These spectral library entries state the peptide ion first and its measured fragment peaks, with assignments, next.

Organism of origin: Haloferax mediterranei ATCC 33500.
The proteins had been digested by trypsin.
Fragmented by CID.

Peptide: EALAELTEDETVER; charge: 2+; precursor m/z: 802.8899
86.093	36	imm(L/I)
116.011	22	?
129.062	14	?
130.086	39	?
133.043	15	?
147.111	15	?
148.073	22	?
148.113	16	?
175.117	42	y(1)
201.083	100	b(2)
222.079	17	?
223.071	18	?
240.099	31	?
241.081	19	?
251.080	12	?
253.097	13	?
258.108	23	?
260.107	14	?
260.199	68	?
296.156	19	b(3)-H2O
311.104	13	?
314.168	38	b(3)
322.174	13	?
340.186	16	?
344.098	15	?
371.226	22	?
385.207	18	b(4)
400.124	31	?
401.117	17	?
414.158	13	?
418.136	14	?
425.280	14	?
452.255	12	?
459.132	19	?
469.212	14	?
514.252	19	b(5)
540.237	16	?
551.204	15	?
581.374	16	?
583.187	12	?
584.187	15	?
599.370	73	?
600.366	21	?
627.335	16	b(6)
633.302	27	?
633.791	21	?
635.699	21	?
645.183	12	?
654.178	13	?
656.590	16	?
664.801	16	?
665.312	23	?
672.156	13	?
673.335	15	?
673.843	31	?
680.208	17	?
687.247	25	?
696.836	22	?
700.418	30	?
701.424	31	?
715.233	23	?
716.221	12	?
716.771	14	?
733.248	15	?
735.750	17	?
737.866	15	?
738.231	13	?
740.352	12	?
741.061	12	?
748.346	19	y(6)
749.139	17	?
749.358	33	?
760.302	16	?
774.253	16	?
776.367	18	?
784.869	22	?
793.886	13	p-H2O++
794.369	15	p-NH3++
794.855	14	?
804.721	30	?
839.431	12	?
851.346	18	?
857.355	15	?
870.518	37	?
877.386	20	y(7)
978.431	33	y(8)
985.551	18	?
987.396	30	?
988.386	17	?
1006.378	18	?
1091.515	22	y(9)
1092.473	16	?
1099.610	21	?
1125.562	12	?
1220.525	26	?
1292.575	12	?
1328.662	15	?
1329.603	12	?
1344.541	15	?
1345.648	12	?
Posterior probability: 90%

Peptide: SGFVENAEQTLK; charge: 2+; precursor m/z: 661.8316
72.080	18	imm(V)
84.080	3	imm(K-NH3)
116.071	16	?
120.079	58	imm(F)
127.088	3	?
140.070	3	?
143.011	11	?
145.060	5	b(2)
147.113	18	y(1)
158.091	7	?
181.050	9	?
195.140	5	?
205.089	15	?
219.147	25	internal FV-CO
226.081	3	?
229.119	9	internal VE
247.105	15	?
247.142	8	internal FV
248.128	9	?
260.146	7	?
260.189	3	?
261.193	4	?
264.126	17	?
271.929	5	?
281.162	3	?
292.129	100	b(3)
293.541	6	?
325.185	4	?
329.141	6	internal AEQ
343.128	9	?
343.152	6	?
346.171	3	?
348.156	7	?
361.241	12	y(3)
363.207	3	?
375.156	7	?
376.147	5	?
376.182	6	internal FVE
383.212	5	?
391.197	45	b(4)
433.213	3	?
444.157	4	?
462.225	5	?
471.305	5	?
481.771	3	?
483.141	6	?
489.300	15	y(4)
492.245	5	a(5)
495.234	6	?
499.239	5	?
514.151	3	?
516.272	10	y(9)++
520.238	22	b(5)
544.079	4	?
544.996	8	?
545.094	3	?
557.719	4	?
576.324	4	?
578.748	5	?
580.792	7	y(10)-H2O++
581.809	8	?
583.275	3	?
589.811	9	y(10)++
590.308	18	?
593.257	6	?
597.821	3	?
604.258	13	?
605.077	3	?
611.592	16	?
617.251	5	b(6)-NH3
618.340	23	y(5)
622.764	3	?
625.258	4	?
628.328	6	?
629.265	5	?
639.712	6	?
639.774	5	?
640.288	5	?
644.285	13	?
653.322	6	p-NH3++
665.913	10	?
688.291	9	b(7)-NH3
689.263	11	?
689.376	14	y(6)
705.308	4	b(7)
752.296	4	?
787.516	3	?
791.382	3	?
803.429	53	y(7)
804.400	6	?
861.786	3	?
915.430	3	y(8)-NH3
932.458	53	y(8)
969.333	3	?
1031.435	4	?
1031.529	21	y(9)
1063.473	3	b(10)
1089.511	4	?
1179.585	3	?
1246.605	7	?
Posterior probability: 99%

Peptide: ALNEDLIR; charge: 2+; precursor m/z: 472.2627
60.053	5	?
72.082	1	?
84.076	3	?
84.898	1	?
86.096	37	imm(L/I)
87.054	11	imm(N)
100.984	1	?
128.066	3	?
129.139	1	?
143.120	2	?
157.133	100	a(2)
169.129	2	?
173.132	1	?
175.122	9	y(1)
182.998	3	?
185.128	32	b(2)
191.081	3	?
195.051	5	?
199.174	10	?
226.079	2	?
228.175	12	?
229.128	2	?
241.080	1	?
243.133	2	?
244.097	7	?
249.986	2	?
256.131	4	?
272.170	2	?
282.124	3	?
284.955	3	?
288.196	8	y(2)
297.158	4	?
299.155	5	?
309.959	1	?
312.149	3	?
325.180	2	?
336.482	5	?
338.154	2	?
366.164	2	?
367.074	3	?
371.696	6	y(6)-NH3++
380.200	22	y(6)++
385.407	6	?
391.255	2	?
399.252	1	?
401.284	7	y(3)
417.207	3	?
418.251	3	?
428.201	6	?
432.012	3	?
436.738	6	y(7)++
438.134	1	?
439.654	4	?
440.137	4	?
441.742	3	?
442.235	2	?
450.217	1	?
453.240	1	?
454.737	4	?
455.179	4	?
463.234	17	?
463.769	6	?
466.586	5	?
481.025	2	?
486.738	5	?
495.724	3	?
504.732	3	?
508.204	2	?
516.318	9	y(4)
517.300	9	?
526.297	1	?
543.237	5	b(5)
550.239	2	?
553.282	1	?
569.262	2	?
573.768	2	?
577.766	3	?
587.280	2	?
587.703	2	?
624.329	2	?
642.790	3	?
645.352	17	y(5)
671.348	2	?
699.359	3	?
742.365	5	y(6)-NH3
743.356	2	?
752.404	3	?
759.398	41	y(6)
761.383	2	?
769.402	2	b(7)
770.354	3	?
793.413	1	?
835.432	2	?
855.464	4	y(7)-NH3
857.419	1	?
882.288	2	?
883.422	4	?
884.464	2	?
921.508	3	?
1098.494	1	?
Posterior probability: 99%